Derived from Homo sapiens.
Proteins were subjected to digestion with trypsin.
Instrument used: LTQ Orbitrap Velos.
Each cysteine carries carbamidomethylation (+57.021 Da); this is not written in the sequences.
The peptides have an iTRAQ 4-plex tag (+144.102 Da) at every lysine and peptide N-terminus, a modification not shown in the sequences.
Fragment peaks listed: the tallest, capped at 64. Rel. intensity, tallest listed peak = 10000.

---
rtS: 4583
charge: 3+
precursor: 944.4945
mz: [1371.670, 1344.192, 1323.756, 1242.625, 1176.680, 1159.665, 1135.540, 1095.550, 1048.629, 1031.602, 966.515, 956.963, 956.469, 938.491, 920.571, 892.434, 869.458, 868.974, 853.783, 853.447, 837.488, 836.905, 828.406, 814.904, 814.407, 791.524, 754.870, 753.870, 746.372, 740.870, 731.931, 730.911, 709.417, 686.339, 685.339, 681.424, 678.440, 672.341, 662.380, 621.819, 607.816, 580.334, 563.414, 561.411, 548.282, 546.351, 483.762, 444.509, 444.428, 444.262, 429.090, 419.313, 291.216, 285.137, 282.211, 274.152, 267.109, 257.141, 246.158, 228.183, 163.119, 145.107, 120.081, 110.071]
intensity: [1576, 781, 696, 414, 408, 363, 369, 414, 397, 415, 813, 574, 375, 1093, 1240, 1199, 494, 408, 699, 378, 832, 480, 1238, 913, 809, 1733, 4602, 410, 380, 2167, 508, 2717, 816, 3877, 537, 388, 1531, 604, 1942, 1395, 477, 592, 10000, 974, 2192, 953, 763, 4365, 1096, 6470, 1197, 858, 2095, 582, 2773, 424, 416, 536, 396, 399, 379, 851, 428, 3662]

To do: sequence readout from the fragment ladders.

The precursor at m/z 944.4945, charge 3+, has a neutral mass of 2830.462 Da.

Start at 19.018 (water plus a proton) and follow the y series from the C-terminus:
y1 291.216: +272.198 = K(+144.10)
y2 563.414: +272.198 = K(+144.10)
y3 678.440: +115.026 = D
y4 791.524: +113.084 = L/I
y5 920.571: +129.047 = E
y6 1048.629: +128.058 = Q
y7 1176.680: +128.051 = Q
y8 1323.756: +147.076 = F
MH+ exceeds the last y ion by 1507.71, corresponding to an unread stretch

b fragments, read from the N-terminus, starting with one proton (1.007):
b1 274.152: +273.145 = E with the terminal +144.10
b2 546.351: +272.199 = K(+144.10)
b3 709.417: +163.066 = Y
b5 966.515: +257.098 = a mass that would fit A + W, or C(+57.02) + P, or E + Q
b6 1095.550: +129.035 = E
b7 1242.625: +147.075 = F
b8 1371.670: +129.045 = E

Given the precursor mass, the b ion at 1371.670 and the y ion at 1323.756 break bonds that are 137.05 apart: H

Combined: EKY(257.098 Da)EFEHFQQELDKK. These steps give only the mass of each gap. L stands for leucine or isoleucine, which have the same mass.

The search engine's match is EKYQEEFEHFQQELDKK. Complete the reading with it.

- QE: calculated 257.101, observed 257.098
The whole peptide comes to 2830.462 Da, against 2830.462 measured.

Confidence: 0.99
Peak identities:
H immonium 110.07
F immonium 120.08
whole tag 145.11
a1 246.16
int. HF-CO 257.14
int. EH 267.11
b1 274.15
y2^2 282.21
int. HF 285.14
y1 291.22
b5^2 483.76
b2 546.35
b6^2 548.28
y2 563.41
y7-NH3^2 580.33
b7^2 621.82
y8^2 662.38
y3 678.44
a3 681.42
b8^2 686.34
b3 709.42
y9^2 730.91
b9^2 754.87
y4 791.52
b10^2 828.41
y16^3 853.45
y16^3 isotope 853.78
y11^2 868.97
b11^2 892.43
y5 920.57
parent-H2O^3 938.49
b12^2 956.47
b12^2 isotope 956.96
b5 966.52
y6-NH3 1031.60
y6 1048.63
b6 1095.55
y7-NH3 1159.67
y7 1176.68
b7 1242.63
y8 1323.76
b8 1371.67